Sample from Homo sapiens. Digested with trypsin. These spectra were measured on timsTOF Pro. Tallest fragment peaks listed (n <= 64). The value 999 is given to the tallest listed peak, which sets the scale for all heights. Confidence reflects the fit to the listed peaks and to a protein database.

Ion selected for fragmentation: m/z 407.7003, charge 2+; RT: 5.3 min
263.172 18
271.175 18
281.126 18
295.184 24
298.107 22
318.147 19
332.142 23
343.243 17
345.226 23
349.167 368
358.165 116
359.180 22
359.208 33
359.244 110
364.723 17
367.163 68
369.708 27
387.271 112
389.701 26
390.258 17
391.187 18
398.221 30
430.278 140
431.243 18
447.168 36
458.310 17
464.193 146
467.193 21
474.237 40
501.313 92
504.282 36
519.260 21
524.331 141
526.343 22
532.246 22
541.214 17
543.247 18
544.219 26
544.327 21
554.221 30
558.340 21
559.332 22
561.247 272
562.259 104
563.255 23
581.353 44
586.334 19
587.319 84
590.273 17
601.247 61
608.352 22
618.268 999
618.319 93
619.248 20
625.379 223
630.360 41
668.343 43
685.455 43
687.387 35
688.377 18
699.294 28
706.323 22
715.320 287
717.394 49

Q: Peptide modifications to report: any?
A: Yes; propionamide on C6.

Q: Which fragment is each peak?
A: y4++ at 281.126 | y2-NH3 at 332.142 | y2 at 349.167 | y6++ at 358.165 | int PGPD at 367.163 | y3-NH3 at 447.168 | y3 at 464.193 | y4-NH3 at 544.219 | y4 at 561.247 | y5-NH3 at 601.247 | y5 at 618.268 | y6 at 715.320

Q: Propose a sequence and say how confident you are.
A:
1. VPGPDC(+71.04)R [99%]

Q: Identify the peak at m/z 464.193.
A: Ion y3 is the peak at m/z 464.193: the last 3 residues (DCR), charge 1+.

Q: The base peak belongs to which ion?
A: m/z 618.268, ion y5, the last 5 residues (GPDCR), charge 1+.

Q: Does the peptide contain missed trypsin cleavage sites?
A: The peptide contains none.